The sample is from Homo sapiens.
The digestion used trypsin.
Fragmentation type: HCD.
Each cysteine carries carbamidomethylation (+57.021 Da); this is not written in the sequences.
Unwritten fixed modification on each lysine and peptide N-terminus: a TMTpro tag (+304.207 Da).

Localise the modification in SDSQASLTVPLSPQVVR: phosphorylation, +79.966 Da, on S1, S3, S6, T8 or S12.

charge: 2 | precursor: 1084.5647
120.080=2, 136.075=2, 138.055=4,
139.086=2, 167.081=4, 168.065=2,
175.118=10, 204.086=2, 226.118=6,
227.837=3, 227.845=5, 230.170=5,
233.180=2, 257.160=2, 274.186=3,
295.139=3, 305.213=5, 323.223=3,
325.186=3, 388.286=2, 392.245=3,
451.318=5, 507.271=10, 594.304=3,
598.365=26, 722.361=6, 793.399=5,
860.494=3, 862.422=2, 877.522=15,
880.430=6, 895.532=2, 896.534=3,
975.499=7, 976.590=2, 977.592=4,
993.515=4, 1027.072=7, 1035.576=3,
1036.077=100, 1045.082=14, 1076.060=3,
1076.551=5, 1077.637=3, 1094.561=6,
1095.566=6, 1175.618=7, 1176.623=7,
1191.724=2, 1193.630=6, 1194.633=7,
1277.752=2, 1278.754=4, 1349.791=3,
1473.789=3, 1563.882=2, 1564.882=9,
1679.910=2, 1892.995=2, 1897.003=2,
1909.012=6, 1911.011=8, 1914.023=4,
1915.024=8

A modification at S12 accounts for b8 at 1094.561 and b9 at 1193.630, whereas one at T8 does not. The assignment to S12 agrees with b7 at 993.515, b8 at 1094.561 and b9 at 1193.630, while the assignment to S6 does not. S12, not S3, is consistent with b4 at 722.361, b8 at 1094.561 and b9 at 1193.630. S12 carries the modification: SDSQASLTVPLS(ph)PQVVR.

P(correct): 99%
Peaks accounted for:
y1: 175.118
y2: 274.186
y5: 598.365
y8: 975.499
y10: 1175.618
b1: 392.245
b2: 507.271
b3: 594.304
b4: 722.361
b5: 793.399
b6: 880.430
b7: 993.515
b8: 1094.561
b9: 1193.630
y2-NH3: 257.160
y8-H3PO4: 877.522
y9-H3PO4: 976.590
y10-H3PO4: 1077.637
y12-H3PO4: 1277.752
y15-H3PO4: 1563.882
b6-H2O: 862.422
b8-H2O: 1076.551
precursor-H3PO4++: 1035.576
precursor-NH3++: 1076.060
internal PQV: 325.186
whole tag: 305.213
b8 isotope: 1095.566
y10 isotope: 1176.623
b9 isotope: 1194.633